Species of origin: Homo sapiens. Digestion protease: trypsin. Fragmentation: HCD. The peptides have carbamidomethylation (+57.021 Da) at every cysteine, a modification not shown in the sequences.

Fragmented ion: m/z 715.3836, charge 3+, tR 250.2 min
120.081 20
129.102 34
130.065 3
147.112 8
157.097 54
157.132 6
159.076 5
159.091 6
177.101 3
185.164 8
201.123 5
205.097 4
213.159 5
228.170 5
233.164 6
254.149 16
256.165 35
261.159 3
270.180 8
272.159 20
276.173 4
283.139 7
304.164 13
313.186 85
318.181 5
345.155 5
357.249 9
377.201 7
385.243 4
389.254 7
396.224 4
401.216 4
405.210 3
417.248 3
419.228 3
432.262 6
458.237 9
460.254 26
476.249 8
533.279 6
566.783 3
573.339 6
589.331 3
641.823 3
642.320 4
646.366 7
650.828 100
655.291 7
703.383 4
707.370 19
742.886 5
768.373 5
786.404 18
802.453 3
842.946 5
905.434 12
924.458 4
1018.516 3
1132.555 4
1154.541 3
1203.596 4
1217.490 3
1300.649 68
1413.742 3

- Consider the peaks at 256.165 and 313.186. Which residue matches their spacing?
  The gap equals 57.021 and corresponds to glycine (G), which has a residue mass of 57.021.

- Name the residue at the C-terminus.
  K (lysine).

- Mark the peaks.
  y1 +K	147.112
y3 +TE	377.201
y5 +YD	655.291
y6 +I	768.373
y7 +H	905.434
y8 +I	1018.516
y9 +N	1132.555
y9^2	566.783
y10 +A	1203.596
y11 +P	1300.649
y11^2	650.828
y12 +I	1413.742
y12^2	707.370
y13^2 +A	742.886
y14^2 +S	786.404
y15^2 +I	842.946
b1 +(+43.01)-L	157.097
b2 +V	256.165
b3 +G	313.186
b4 +F	460.254
b5 +I	573.339
y11-H2O^2	641.823
y11-NH3^2	642.320
a1	129.102
a2	228.170
a4	432.262
internal-SA	159.076
internal-GF-CO	177.101
internal-IS	201.123
internal-GF	205.097
internal-FI-CO	233.164
internal-ISA-H2O	254.149
internal-FI	261.159
internal-ISA	272.159
internal-PAN	283.139
internal-VGF	304.164
internal-GFI	318.181
internal-ISAI	385.243
internal-IPAN	396.224
internal-GFIS	405.210
internal-VGFI	417.248
internal-FISA	419.228
internal-PANIH	533.279
internal-PANIHI	646.366
imm. F	120.081

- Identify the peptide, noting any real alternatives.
  1. (+43.01)-LVGFISAIPANIHIYDTEK (near certain)

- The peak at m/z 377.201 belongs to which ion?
  m/z 377.201 is labelled y3, which refers to the last 3 residues (TEK), charge 1+.

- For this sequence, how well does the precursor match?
  Calculated m/z: 715.3844; error: -1.1 ppm.